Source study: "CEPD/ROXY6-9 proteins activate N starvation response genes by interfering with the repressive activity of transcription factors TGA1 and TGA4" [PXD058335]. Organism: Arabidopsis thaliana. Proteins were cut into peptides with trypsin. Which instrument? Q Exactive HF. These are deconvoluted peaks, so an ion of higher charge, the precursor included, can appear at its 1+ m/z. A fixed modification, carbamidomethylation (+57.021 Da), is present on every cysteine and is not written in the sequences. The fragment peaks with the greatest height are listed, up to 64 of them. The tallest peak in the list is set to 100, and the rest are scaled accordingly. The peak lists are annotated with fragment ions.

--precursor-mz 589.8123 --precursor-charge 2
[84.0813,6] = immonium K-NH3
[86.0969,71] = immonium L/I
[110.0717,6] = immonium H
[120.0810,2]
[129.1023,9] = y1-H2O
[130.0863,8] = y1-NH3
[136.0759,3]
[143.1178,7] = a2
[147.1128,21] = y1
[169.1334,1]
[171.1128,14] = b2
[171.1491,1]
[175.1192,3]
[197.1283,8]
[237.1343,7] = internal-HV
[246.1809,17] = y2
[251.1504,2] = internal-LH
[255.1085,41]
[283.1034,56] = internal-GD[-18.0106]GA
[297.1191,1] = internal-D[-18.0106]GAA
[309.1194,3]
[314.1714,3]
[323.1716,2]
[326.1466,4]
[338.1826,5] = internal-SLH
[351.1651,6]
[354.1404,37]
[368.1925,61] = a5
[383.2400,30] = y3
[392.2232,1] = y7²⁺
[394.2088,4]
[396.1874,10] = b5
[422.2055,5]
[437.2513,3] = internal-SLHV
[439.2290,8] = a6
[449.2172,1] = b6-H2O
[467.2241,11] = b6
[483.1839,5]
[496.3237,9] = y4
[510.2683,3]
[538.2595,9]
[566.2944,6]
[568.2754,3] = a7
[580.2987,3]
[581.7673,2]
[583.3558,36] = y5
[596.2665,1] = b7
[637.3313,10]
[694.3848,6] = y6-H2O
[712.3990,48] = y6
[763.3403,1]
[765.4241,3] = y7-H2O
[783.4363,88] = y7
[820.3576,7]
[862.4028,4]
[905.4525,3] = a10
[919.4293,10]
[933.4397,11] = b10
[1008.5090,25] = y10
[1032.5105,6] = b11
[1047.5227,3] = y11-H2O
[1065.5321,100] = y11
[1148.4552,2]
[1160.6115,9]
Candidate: LGD[-18.0106]GAAESLHVK 85%
Cleavages seen: 9 of 11
Measured neutral mass: 1177.610 Da